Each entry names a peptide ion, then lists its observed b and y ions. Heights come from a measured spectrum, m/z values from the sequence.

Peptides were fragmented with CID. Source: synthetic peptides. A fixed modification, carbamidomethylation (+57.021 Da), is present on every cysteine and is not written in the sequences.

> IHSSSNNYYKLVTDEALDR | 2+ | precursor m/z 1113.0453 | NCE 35
mz=338.182 h=1 label=b3
mz=403.230 h=1 label=y3
mz=425.214 h=1 label=b4
mz=474.267 h=8 label=y4
mz=512.246 h=1 label=b5
mz=516.272 h=1 label=y9^2
mz=533.733 h=1 label=b9^2
mz=580.320 h=1 label=y10^2
mz=597.781 h=1 label=b10^2
mz=603.310 h=38 label=y5
mz=626.289 h=1 label=b6
mz=654.323 h=1 label=b11^2
mz=661.851 h=1 label=y11^2
mz=718.337 h=8 label=y6
mz=740.332 h=7 label=b7
mz=754.381 h=2 label=b13^2
mz=800.404 h=2 label=y13^2
mz=811.894 h=2 label=b14^2
mz=819.384 h=42 label=y7
mz=857.426 h=6 label=y14^2
mz=876.415 h=3 label=b15^2
mz=900.942 h=2 label=y15^2
mz=903.396 h=15 label=b8
mz=911.934 h=1 label=b16^2
mz=918.453 h=37 label=y8
mz=944.458 h=18 label=y16^2
mz=968.476 h=3 label=b17^2
mz=987.974 h=100 label=y17^2
mz=1031.537 h=45 label=y9
mz=1066.459 h=20 label=b9
mz=1159.632 h=22 label=y10
mz=1194.554 h=11 label=b10
mz=1307.638 h=10 label=b11
mz=1322.695 h=26 label=y11
mz=1406.706 h=24 label=b12
mz=1485.758 h=13 label=y12
mz=1507.754 h=4 label=b13
mz=1599.801 h=10 label=y13
mz=1622.781 h=32 label=b14
mz=1713.844 h=6 label=y14
mz=1751.823 h=6 label=b15
mz=1800.876 h=4 label=y15
mz=1822.861 h=2 label=b16
mz=1887.908 h=12 label=y16
mz=1935.945 h=3 label=b17
mz=1974.940 h=7 label=y17

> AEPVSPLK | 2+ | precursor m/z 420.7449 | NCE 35
mz=147.113 h=1 label=y1
mz=201.087 h=27 label=b2
mz=260.197 h=1 label=y2
mz=272.179 h=1 label=y5^2
mz=298.140 h=1 label=b3
mz=320.705 h=100 label=y6^2
mz=357.250 h=1 label=y3
mz=385.226 h=1 label=y7^2
mz=397.208 h=1 label=b4
mz=444.282 h=1 label=y4
mz=484.240 h=1 label=b5
mz=543.350 h=1 label=y5
mz=581.293 h=1 label=b6
mz=640.403 h=66 label=y6
mz=694.377 h=1 label=b7
mz=769.445 h=1 label=y7

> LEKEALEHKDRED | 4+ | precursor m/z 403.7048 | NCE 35
mz=134.045 h=1 label=y1
mz=186.118 h=1 label=b3^2
mz=210.098 h=1 label=y3^2
mz=221.442 h=1 label=y5^3
mz=243.134 h=8 label=b2
mz=250.639 h=3 label=b4^2
mz=263.087 h=1 label=y2
mz=267.128 h=5 label=y6^3
mz=286.158 h=4 label=b5^2
mz=317.503 h=2 label=b8^3
mz=331.659 h=14 label=y5^2
mz=342.700 h=9 label=b6^2
mz=347.837 h=8 label=y8^3
mz=360.201 h=9 label=b9^3
mz=371.516 h=12 label=y9^3
mz=398.544 h=1 label=b10^3
mz=407.221 h=1 label=b7^2
mz=414.530 h=1 label=y10^3
mz=419.188 h=8 label=y3
mz=450.577 h=2 label=b11^3
mz=457.228 h=68 label=y11^3
mz=464.710 h=24 label=y7^2
mz=475.751 h=4 label=b8^2
mz=493.591 h=5 label=b12^3
mz=500.243 h=100 label=y12^3
mz=500.271 h=100 label=b4
mz=521.252 h=19 label=y8^2
mz=534.215 h=15 label=y4
mz=539.798 h=1 label=b9^2
mz=556.770 h=22 label=y9^2
mz=571.309 h=6 label=b5
mz=597.312 h=1 label=b10^2
mz=621.291 h=23 label=y10^2
mz=662.310 h=8 label=y5
mz=684.393 h=1 label=b6
mz=685.339 h=1 label=y11^2
mz=799.369 h=1 label=y6
mz=813.435 h=1 label=b7
mz=928.412 h=1 label=y7
mz=950.494 h=1 label=b8

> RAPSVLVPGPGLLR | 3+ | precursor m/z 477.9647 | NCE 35
mz=163.103 h=1 label=b3^2
mz=175.119 h=1 label=y1
mz=228.146 h=1 label=b2
mz=229.658 h=1 label=y4^2
mz=256.153 h=1 label=b5^2
mz=278.184 h=1 label=y5^2
mz=288.203 h=1 label=y2
mz=312.695 h=13 label=b6^2
mz=325.198 h=1 label=b3
mz=355.221 h=66 label=y7^2
mz=362.229 h=100 label=b7^2
mz=401.287 h=1 label=y3
mz=404.756 h=4 label=y8^2
mz=410.756 h=4 label=b8^2
mz=412.230 h=1 label=b4
mz=439.266 h=1 label=b9^2
mz=461.298 h=1 label=y9^2
mz=511.299 h=4 label=b5
mz=516.303 h=1 label=b11^2
mz=554.348 h=1 label=y11^2
mz=555.361 h=2 label=y5
mz=572.846 h=1 label=b12^2
mz=602.874 h=1 label=y12^2
mz=612.383 h=2 label=y6
mz=624.383 h=28 label=b6
mz=629.388 h=1 label=b13^2
mz=638.393 h=1 label=y13^2
mz=709.436 h=70 label=y7
mz=723.451 h=32 label=b7
mz=808.504 h=1 label=y8
mz=877.525 h=1 label=b9
mz=921.588 h=1 label=y9
mz=1020.656 h=1 label=y10

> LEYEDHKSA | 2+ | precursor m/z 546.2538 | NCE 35
mz=177.087 h=6 label=y2
mz=243.134 h=30 label=b2
mz=279.138 h=2 label=y5^2
mz=305.182 h=7 label=y3
mz=406.197 h=9 label=b3
mz=425.190 h=68 label=y7^2
mz=442.241 h=16 label=y4
mz=458.214 h=8 label=b7^2
mz=489.712 h=12 label=y8^2
mz=501.730 h=100 label=b8^2
mz=535.240 h=16 label=b4
mz=557.268 h=14 label=y5
mz=650.267 h=5 label=b5
mz=686.310 h=19 label=y6
mz=787.326 h=7 label=b6
mz=849.374 h=55 label=y7
mz=915.421 h=15 label=b7
mz=978.416 h=3 label=y8
mz=1002.453 h=1 label=b8

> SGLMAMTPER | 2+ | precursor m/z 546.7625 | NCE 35
mz=175.119 h=13 label=y1
mz=258.145 h=40 label=b3
mz=304.162 h=4 label=y2
mz=317.155 h=1 label=y5^2
mz=352.673 h=4 label=y6^2
mz=389.185 h=27 label=b4
mz=401.214 h=64 label=y3
mz=418.194 h=13 label=y7^2
mz=460.222 h=52 label=b5
mz=474.736 h=19 label=y8^2
mz=502.262 h=100 label=y4
mz=503.246 h=22 label=y9^2
mz=591.263 h=48 label=b6
mz=633.302 h=86 label=y5
mz=692.311 h=34 label=b7
mz=704.340 h=92 label=y6
mz=789.363 h=5 label=b8
mz=835.380 h=52 label=y7
mz=918.406 h=11 label=b9
mz=948.464 h=3 label=y8
mz=1005.486 h=1 label=y9